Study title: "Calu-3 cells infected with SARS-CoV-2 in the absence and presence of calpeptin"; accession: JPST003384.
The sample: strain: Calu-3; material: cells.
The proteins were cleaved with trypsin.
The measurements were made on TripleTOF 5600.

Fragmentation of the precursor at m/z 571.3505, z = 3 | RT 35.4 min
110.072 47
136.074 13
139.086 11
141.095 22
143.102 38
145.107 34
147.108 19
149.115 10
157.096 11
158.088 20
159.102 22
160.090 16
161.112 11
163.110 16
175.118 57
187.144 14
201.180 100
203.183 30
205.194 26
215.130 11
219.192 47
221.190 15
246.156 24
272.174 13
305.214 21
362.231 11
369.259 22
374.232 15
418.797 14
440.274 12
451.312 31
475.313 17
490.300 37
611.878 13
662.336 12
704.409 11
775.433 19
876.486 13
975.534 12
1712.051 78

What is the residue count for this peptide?
Residue count: 10.

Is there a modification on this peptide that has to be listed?
Yes, it carries an iTRAQ 8-plex tag on the N-terminus and an iTRAQ 8-plex tag on K1.

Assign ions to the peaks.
{"y1 +R": 175.118, "y4 +TLT": 490.300, "y6 +GD": 662.336, "y7 +L": 775.433, "y8 +T": 876.486, "y9 +V": 975.534, "b1++ +[iTRAQ8plex]-K[iTRAQ8plex]": 369.259, "b2++ +V": 418.797, "b6++": 611.878, "precursor": 1712.051, "intact tag": 305.214}

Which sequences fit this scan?
[iTRAQ8plex]-K[iTRAQ8plex]VTLGDTLTR
How sure: strong, 90%